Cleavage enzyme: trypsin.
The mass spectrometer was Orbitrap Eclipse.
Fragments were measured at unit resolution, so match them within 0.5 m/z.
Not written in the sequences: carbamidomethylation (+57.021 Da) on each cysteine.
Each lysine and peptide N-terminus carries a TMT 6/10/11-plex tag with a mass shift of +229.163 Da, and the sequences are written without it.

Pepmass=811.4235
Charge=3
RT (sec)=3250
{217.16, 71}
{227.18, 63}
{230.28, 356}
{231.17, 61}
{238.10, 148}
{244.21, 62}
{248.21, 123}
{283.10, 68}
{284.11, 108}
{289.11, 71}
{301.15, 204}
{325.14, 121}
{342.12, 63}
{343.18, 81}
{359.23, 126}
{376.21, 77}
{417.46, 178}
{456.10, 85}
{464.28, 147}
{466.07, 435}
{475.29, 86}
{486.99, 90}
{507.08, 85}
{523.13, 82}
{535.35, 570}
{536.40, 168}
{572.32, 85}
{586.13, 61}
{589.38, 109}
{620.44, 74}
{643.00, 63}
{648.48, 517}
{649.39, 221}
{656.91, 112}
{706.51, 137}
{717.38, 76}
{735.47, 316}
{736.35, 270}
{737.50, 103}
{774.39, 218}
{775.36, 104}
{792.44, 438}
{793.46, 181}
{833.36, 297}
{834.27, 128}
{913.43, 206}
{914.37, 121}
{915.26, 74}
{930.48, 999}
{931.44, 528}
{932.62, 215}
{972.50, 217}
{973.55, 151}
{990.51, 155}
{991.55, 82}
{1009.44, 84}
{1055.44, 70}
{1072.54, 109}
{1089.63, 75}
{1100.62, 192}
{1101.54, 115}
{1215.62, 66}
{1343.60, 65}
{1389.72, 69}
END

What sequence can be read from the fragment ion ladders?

From precursor m/z 811.4235 and charge 3+, the neutral mass comes to 2431.249 Da.

The y ions, taken from the C-terminus, build up from water plus a proton (19.018):
y2 289.11: +270.09 = a gap, perhaps N + R
y3 475.29: +186.18 = W
y4 589.38: +114.09 = N
y5 736.35: +146.97 = F
y6 833.36: +97.01 = P
y7 930.48: +97.12 = P
y9 1100.62: +170.14 = a gap, perhaps A + V, or G + L/I
y10 1215.62: +115.00 = D
y11 1343.60: +127.98 = Q
The gap from the last y ion to the whole peptide (MH+) is 1088.66, which corresponds to residues left unassigned

The b-ion series, read from the N-terminus, with a start of 1.007 (one proton):
b1 301.15: +300.14 = A with the terminal +229.16
b2 464.28: +163.13 = Y
b3 535.35: +71.07 = A
b4 648.48: +113.13 = L/I
b5 735.47: +86.99 = S
b6 792.44: +56.97 = G
b8 990.51: +198.07 = a gap, perhaps P + T, or V + V
b9 1089.63: +99.12 = V
b ion 1389.72: +300.09 = a gap, perhaps H + Y, or N + W

Joining the ladders at b 1389.72 and y 1100.62: 57.08 = G
Joining the ladders at b 1389.72 and y 930.48: 113.06 = L/I

Combined: AYALSG[198.07 Da]VQDGLPPFNW[270.09 Da]. These steps give only the mass of each gap. Each L may be isoleucine.

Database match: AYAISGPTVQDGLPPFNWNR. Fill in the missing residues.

The gap of 198.07 is PT, calculated 198.100.
The gap of 270.09 is NR, calculated 270.144.
Total: 2431.249 Da calculated, 2431.249 Da from the precursor.

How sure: 0.99
Peaks accounted for: y3++ = 238.10, y2 = 289.11, b1 = 301.15, y6++ = 417.46, b2 = 464.28, y7++ = 466.07, y3 = 475.29, b3 = 535.35, b3 isotope = 536.40, y4-NH3 = 572.32, y4 = 589.38, a4 = 620.44, b4 = 648.48, b4 isotope = 649.39, b5-H2O = 717.38, b5 = 735.47, y5 = 736.35, y5 isotope = 737.50, b6-H2O = 774.39, b6-H2O isotope = 775.36, b6 = 792.44, b6 isotope = 793.46, y6 = 833.36, y6 isotope = 834.27, y7-NH3 or b16-H2O++ = 913.43, y7 = 930.48, y7 isotope = 931.44, b8-H2O = 972.50, b8-H2O isotope = 973.55, b8 = 990.51, b8 isotope = 991.55, b18++ = 1072.54, b9 = 1089.63, y9 = 1100.62, y9 isotope = 1101.54, y10 = 1215.62, y11 = 1343.60, b12 = 1389.72